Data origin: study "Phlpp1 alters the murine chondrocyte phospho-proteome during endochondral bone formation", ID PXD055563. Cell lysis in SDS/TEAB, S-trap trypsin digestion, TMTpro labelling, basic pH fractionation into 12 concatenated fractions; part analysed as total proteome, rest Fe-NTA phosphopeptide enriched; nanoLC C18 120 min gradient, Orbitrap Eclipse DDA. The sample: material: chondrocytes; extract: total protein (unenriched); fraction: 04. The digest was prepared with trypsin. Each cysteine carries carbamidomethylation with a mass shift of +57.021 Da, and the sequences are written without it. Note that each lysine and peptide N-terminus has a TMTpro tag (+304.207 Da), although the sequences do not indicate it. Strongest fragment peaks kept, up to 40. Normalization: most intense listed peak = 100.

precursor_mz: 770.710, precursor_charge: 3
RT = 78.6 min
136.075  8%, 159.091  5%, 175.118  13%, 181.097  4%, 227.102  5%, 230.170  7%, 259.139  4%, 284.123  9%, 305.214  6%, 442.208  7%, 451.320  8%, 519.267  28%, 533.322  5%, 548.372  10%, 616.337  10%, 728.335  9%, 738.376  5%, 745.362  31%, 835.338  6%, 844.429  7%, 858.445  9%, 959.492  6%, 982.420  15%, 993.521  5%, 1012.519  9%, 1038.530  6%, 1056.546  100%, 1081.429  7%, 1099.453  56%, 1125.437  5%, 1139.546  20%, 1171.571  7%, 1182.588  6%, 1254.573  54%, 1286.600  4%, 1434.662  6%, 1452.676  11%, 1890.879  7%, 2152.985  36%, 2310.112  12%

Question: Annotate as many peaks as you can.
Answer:
  1056.546 y9
  1254.573 b8
  745.362 y6
  519.267 y4
  1139.546 b7
  175.118 y1
  2310.112 parent
  1452.676 b10
  616.337 b3-NH3
  284.123 int. PEG
  858.445 y7
  728.335 y6-NH3
  136.075 imm(Y)
  1890.879 y16
  844.429 b5-NH3
  1171.571 y10
  1038.530 y9-H2O
  1434.662 b10-H2O
  959.492 y8
  305.214 tag ion
  159.091 imm(W)
  227.102 int. PE
  259.139 y2-NH3
  1286.600 y11

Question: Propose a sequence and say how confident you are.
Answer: DRGPMYDDPTLPEGWTR
Confidence: 99%

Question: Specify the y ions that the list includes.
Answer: y1, y4, y6, y7, y8, y9, y10, y11 and y16.